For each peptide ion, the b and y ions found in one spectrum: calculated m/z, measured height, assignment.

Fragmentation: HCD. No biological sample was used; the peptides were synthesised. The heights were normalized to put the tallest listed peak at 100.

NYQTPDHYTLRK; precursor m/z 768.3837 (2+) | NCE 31
147.113	1	y1
278.114	23	b2
303.214	4	y2
406.172	35	b3
409.238	7	y6++
416.298	3	y3
466.751	2	y7++
507.220	19	b4
515.277	14	y8++
517.346	11	y4
565.801	14	y9++
629.831	11	y10++
680.409	12	y5
695.331	7	b11++
711.362	11	y11++
719.299	1	b6
817.468	45	y6
856.358	2	b7
932.495	5	y7
1019.422	2	b8
1029.548	100	y8
1130.595	46	y9
1233.553	2	b10
1258.654	21	y10

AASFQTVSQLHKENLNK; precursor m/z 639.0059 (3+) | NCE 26
143.081	28	b2
147.113	2	y1
230.114	20	b3
261.156	4	y2
373.214	1	y6++
374.240	1	y3
377.182	5	b4
441.743	2	y7++
488.283	2	y4
498.285	3	y8++
505.241	4	b5
562.315	3	y9++
605.831	26	y10++
617.325	5	y5
655.365	30	y11++
705.357	1	b7
705.889	100	y12++
714.367	1	b13++
745.420	4	y6
769.918	89	y13++
843.452	44	y14++
882.479	5	y7
884.952	1	b16++
886.968	100	y15++
922.487	7	y16++
995.563	2	y8
1210.654	3	y10

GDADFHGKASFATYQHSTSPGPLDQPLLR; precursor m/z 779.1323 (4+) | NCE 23
173.056	3	b2
175.119	8	y1
244.093	8	b3
249.674	15	y4++
288.203	4	y2
359.120	2	b4
371.216	5	y6++
401.287	4	y3
476.285	80	y8++
493.720	4	b10++
498.340	96	y4
504.795	3	y9++
553.322	100	y10++
567.254	9	b11++
578.594	4	b16+++
596.838	13	y11++
602.773	11	b12++
607.604	3	b17+++
626.398	38	y5
641.287	6	b18+++
643.247	6	b6
653.297	8	b13++
670.298	22	b19+++
721.656	39	b21+++
734.828	3	b14++
741.425	83	y6
754.007	19	b22+++
791.701	33	b23+++
798.857	4	b15++
830.044	24	b24+++
854.509	17	y7
867.387	13	b16++
870.114	5	y24+++
872.730	21	b25+++
904.968	5	y16++
910.903	5	b17++
951.562	17	y8
955.492	12	y17++
957.479	8	y26+++
961.427	12	b18++
991.010	8	y18++
1004.943	61	b19++
1008.584	13	y9
1081.980	81	b21++
1105.636	12	y10
1187.048	9	b23++
1192.668	4	y11
1244.562	8	b24++
1308.591	4	b25++

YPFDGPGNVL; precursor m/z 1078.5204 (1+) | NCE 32
261.123	38	b2
408.192	97	b3
499.287	100	y5
523.219	92	b4
556.309	74	y6
580.240	34	b5
671.336	12	y7
677.293	9	b6
734.314	22	b7
818.404	7	y8
848.357	70	b8
915.457	60	y9
947.426	74	b9

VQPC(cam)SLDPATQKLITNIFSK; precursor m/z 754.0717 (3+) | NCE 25
147.113	1	y1
228.134	37	b2
234.145	1	y2
325.187	1	b3
381.213	1	y3
485.218	1	b4
494.297	1	y4
532.329	1	y9++
572.250	1	b5
608.340	1	y5
646.882	1	y11++
709.388	2	y6
730.927	9	y13++
788.441	2	y14++
800.361	1	b7
822.472	1	y7
826.937	1	b15++
844.983	1	y15++
888.499	5	y16++
935.556	1	y8
968.514	3	y17++
1017.040	100	y18++
1063.651	1	y9
1292.757	1	y11
1460.847	4	y13
1575.874	1	y14
1652.868	1	b15

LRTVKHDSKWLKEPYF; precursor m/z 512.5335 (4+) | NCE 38
166.086	100	y1
186.124	3	b3++
200.139	2	b5+++
270.192	5	b2
329.150	7	y2
355.877	2	b9+++
368.235	4	b6++
371.240	9	b3
417.903	3	b10+++
425.748	22	b7++
426.202	5	y3
455.598	1	b11+++
469.264	8	b8++
470.309	10	b4
498.296	5	b12+++
533.312	16	b9++
541.311	12	b13+++
573.662	8	b14+++
598.404	27	b5
599.319	6	y9++
626.352	10	b10++
682.893	11	b11++
735.462	2	b6
746.941	3	b12++
811.462	2	b13++
850.489	7	b7
937.521	2	b8
1065.616	2	b9

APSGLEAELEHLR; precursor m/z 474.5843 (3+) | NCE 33
169.097	42	b2
175.119	33	y1
213.135	12	y3++
256.129	6	b3
277.656	6	y4++
288.203	32	y2
313.151	3	b4
334.198	22	y5++
398.719	9	y6++
425.262	82	y3
434.238	32	y7++
498.759	38	y8++
554.305	83	y4
555.301	48	y9++
583.812	50	y10++
626.314	8	b7
627.328	100	y11++
667.389	79	y5
675.854	26	y12++
755.357	9	b8
796.431	62	y6
867.468	91	y7
996.511	61	y8
1253.648	8	y11

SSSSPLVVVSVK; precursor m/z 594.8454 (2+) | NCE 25
147.113	4	y1
175.071	42	b2
246.181	2	y2
262.103	5	b3
333.213	13	y3
349.135	12	b4
372.255	1	y7++
420.781	82	y8++
432.282	11	y4
446.188	1	b5
464.297	16	y9++
507.813	4	y10++
531.350	19	y5
551.329	2	y11++
559.272	2	b6
630.419	13	y6
658.341	3	b7
743.503	9	y7
757.409	2	b8
840.555	100	y8
856.477	1	b9
927.587	21	y9
943.509	1	b10
1014.619	34	y10
1042.578	1	b11
1101.651	1	y11

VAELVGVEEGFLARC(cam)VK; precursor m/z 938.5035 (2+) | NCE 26
147.113	8	y1
171.113	6	b2
300.155	50	b3
413.239	79	b4
512.308	37	b5
562.313	11	y4
569.329	36	b6
633.350	10	y5
668.398	12	b7
682.853	28	y12++
732.387	38	y13++
746.434	9	y6
788.929	55	y14++
815.917	47	b15++
853.451	40	y15++
888.969	22	y16++
950.524	46	y8
1079.567	33	y9
1208.609	62	y10
1307.678	12	y11
1364.699	100	y12
1463.767	24	y13

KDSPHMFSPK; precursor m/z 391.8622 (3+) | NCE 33
147.113	39	y1
244.129	4	b2
244.166	100	y2
283.140	17	b5++
331.161	6	b3
331.198	32	y3
348.660	6	b6++
373.686	36	y6++
422.213	37	y7++
428.214	8	b4
465.711	6	b8++
478.266	23	y4
514.237	6	b9++
523.242	8	y9++
565.273	19	b5
609.307	38	y5
696.313	4	b6
746.365	17	y6
843.418	8	y7
930.414	1	b8

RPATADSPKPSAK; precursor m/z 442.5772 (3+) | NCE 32
147.113	40	y1
314.195	19	y6++
350.175	14	b7++
357.711	31	y7++
402.235	64	y4
497.283	20	b5
612.310	100	b6
627.382	17	y6
699.342	55	b7
924.490	15	b9